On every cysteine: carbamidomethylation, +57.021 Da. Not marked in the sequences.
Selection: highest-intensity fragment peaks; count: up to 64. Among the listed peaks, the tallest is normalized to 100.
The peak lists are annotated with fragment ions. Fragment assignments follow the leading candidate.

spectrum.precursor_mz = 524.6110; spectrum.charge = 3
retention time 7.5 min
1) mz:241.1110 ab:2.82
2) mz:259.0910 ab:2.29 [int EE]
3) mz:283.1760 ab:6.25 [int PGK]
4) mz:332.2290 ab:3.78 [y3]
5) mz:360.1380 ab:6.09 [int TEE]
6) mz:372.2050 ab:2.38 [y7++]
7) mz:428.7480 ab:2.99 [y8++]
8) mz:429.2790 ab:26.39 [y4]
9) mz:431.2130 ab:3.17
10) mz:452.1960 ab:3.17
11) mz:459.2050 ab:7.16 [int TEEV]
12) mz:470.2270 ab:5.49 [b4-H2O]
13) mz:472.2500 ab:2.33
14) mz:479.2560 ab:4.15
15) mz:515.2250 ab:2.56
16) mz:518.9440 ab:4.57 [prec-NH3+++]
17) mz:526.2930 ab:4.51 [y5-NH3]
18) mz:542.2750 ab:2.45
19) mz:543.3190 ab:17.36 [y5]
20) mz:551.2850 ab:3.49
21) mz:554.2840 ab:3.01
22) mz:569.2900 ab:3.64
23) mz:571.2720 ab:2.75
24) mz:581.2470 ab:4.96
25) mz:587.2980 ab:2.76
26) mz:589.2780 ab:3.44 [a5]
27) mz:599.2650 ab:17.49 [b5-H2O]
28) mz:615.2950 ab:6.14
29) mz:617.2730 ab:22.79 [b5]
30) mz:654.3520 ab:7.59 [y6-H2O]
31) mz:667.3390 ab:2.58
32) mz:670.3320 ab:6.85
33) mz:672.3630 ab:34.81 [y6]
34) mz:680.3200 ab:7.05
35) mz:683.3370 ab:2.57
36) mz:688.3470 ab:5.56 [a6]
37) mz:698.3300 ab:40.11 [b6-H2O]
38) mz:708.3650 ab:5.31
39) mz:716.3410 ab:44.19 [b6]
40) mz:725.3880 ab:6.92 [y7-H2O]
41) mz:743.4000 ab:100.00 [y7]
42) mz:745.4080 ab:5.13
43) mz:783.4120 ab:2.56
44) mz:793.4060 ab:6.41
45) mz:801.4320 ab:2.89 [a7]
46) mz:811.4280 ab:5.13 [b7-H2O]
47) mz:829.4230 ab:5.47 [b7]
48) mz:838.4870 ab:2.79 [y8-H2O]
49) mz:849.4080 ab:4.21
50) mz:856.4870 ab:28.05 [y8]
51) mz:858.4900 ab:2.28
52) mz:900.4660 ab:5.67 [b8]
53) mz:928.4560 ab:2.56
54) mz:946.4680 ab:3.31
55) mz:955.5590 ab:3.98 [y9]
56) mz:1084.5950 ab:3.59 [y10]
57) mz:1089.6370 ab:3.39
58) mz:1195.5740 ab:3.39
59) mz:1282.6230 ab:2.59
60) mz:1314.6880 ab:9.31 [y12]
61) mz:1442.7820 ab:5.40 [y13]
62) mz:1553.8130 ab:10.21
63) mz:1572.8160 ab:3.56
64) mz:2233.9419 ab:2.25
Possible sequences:
- EKTEEVIAENPGKK - 99%
PTMs: none
Elemental formula: C67H114N18O25
Monoisotopic mass: 1570.8203 Da
Error: -5.8 ppm
Bond coverage: 10 of 13
Order not shown by the fragments: T3-E4, G12-K14

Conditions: Peptides were generated by digestion with trypsin. The measurements were made on timsTOF Pro.